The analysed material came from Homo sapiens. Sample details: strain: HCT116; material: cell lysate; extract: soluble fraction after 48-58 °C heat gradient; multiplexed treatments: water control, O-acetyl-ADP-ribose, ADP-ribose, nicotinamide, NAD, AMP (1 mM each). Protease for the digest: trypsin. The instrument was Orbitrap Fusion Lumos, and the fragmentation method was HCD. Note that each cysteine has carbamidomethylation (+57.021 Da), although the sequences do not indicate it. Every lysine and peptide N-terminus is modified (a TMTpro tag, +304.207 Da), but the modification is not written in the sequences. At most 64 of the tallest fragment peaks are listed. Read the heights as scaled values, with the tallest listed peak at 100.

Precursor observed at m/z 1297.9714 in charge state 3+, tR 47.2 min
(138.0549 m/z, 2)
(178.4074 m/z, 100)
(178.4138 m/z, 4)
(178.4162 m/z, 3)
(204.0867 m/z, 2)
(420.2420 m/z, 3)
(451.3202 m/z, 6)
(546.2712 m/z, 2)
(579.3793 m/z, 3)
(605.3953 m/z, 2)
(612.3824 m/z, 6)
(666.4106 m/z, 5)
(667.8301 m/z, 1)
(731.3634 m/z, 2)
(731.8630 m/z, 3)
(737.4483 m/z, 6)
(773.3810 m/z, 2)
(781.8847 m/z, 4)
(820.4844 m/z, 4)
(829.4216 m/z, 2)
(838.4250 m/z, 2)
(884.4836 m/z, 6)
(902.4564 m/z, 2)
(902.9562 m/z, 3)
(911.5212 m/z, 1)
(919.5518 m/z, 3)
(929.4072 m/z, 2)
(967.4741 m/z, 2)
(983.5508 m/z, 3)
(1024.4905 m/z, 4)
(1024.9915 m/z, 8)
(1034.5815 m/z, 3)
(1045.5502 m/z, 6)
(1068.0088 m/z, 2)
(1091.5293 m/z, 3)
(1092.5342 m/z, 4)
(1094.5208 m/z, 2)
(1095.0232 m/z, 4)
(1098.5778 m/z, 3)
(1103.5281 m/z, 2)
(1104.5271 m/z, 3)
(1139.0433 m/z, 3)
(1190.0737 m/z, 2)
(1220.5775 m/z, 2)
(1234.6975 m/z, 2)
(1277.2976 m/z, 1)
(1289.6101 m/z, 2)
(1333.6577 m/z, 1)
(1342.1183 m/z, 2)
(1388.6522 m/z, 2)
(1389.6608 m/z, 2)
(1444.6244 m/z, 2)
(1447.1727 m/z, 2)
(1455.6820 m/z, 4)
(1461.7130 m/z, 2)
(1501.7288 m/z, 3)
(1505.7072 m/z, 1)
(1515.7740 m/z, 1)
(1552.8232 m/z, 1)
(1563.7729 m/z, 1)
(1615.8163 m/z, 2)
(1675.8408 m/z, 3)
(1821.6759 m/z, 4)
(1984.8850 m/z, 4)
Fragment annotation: 451.32 [y1 +K], 579.38 [y2 +Q], 666.41 [y3 +S], 737.45 [y4 +A], 884.48 [y5 +M(ox)], 983.55 [y6 +V], 1098.58 [y7 +D], 1615.82 [y12], 420.24 [b1 +D], 1091.53 [b7], 546.27 [b7 2+], 1220.58 [b8 +E], 1333.66 [b9 +L], 1461.71 [b10 +Q], 731.36 [b10 2+], 781.88 [b11 2+ +T], 1675.84 [b12 +I], 838.43 [b12 2+], 902.46 [b13 2+ +Q], 1024.49 [b15 2+ +ED], 1068.01 [b16 2+ +S], 1103.53 [b17 2+ +A], 1139.04 [b18 2+ +A], 820.48 [y5-CH4SO], 919.55 [y6-CH4SO], 1034.58 [y7-CH4SO], 1234.70 [y9-CH4SO], 829.42 [b12-H2O 2+], 1094.52 [b17-H2O 2+], 1388.65 [b23-H2O 2+], 731.86 [b10 2+ M+1], 902.96 [b13 2+ M+1], 1024.99 [b15 2+ M+1], 1092.53 [b7 M+1], 1095.02 [b17-H2O 2+ M+1]
Top hit: DRPSESDELQTIQEDSAATSESLDVM(ox)ASQK
Probability: 0.99
Share of listed intensity explained: 40%; Backbone bonds with an ion: 19 of 29; Protein: Myelin basic protein (MBP, P02686); Position in protein: 109-138; Observed mass: 3890.892 Da; Residues the ladder does not order: R2-D7, E14-D15, T19-L23